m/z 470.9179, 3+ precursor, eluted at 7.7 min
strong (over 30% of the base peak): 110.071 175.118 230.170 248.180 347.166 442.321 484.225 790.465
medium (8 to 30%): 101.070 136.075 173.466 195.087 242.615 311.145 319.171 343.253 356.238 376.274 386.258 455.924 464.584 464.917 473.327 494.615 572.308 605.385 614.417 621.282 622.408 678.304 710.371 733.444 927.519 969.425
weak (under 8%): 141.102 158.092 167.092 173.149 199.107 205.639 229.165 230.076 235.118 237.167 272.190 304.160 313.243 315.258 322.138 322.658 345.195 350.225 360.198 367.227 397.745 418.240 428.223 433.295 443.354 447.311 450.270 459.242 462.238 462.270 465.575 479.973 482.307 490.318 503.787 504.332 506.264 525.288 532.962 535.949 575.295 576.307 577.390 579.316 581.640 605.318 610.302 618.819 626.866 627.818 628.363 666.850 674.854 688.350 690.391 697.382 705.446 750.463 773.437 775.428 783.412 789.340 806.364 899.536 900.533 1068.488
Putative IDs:
  [TMT6plex]-IVYQGHHGDR | almost certain
Modifications: a TMT 6/10/11-plex tag on the N-terminus
Mass error: -3.4 ppm
Explained intensity: 57%
Source protein: NADH-ubiquinone oxidoreductase 78 kDa subunit, mitochondrial (CTHT_0005960, G0RYA1)
Neutral mass: 1409.732 Da
Residues the ladder does not order: G8-D9
Assigned peaks: Imm-H (110.071), cleaved tag (230.170), y4 (484.225), b2 (442.321), b5 (790.465), y1 (175.118), y3 (347.166), b4 (733.444), b3 (605.385), y4++ (242.615), Imm-Y (136.075), b1 (343.253), y6 (678.304), y5 (621.282), y5++ (311.145), precursor-H2O+++ (464.917), int. GH (195.087), Imm-Q (101.070), b6 (927.519), y8 (969.425), b9++ (618.819), a1 (315.258), int. GH-CO (167.092), y9 (1068.488), a4 (705.446), y1-NH3 (158.092), b5-NH3 (773.437), a3 (577.390), b9-NH3++ (610.302), y7 (806.364), y7-NH3 (789.340)

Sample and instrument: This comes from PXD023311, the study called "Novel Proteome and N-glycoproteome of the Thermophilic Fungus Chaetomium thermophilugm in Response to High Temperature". The sample under study is from Thermochaetoides thermophila. Sample conditions: strain: CGMCC 3.17990; material: mycelium; medium: CCM medium; time: 3 days growth; temperature: 30, 50 and 55 °C mixed in one TMT set; fraction: 5. The peptides result from digestion with trypsin. Setup: Q Exactive Plus, HCD.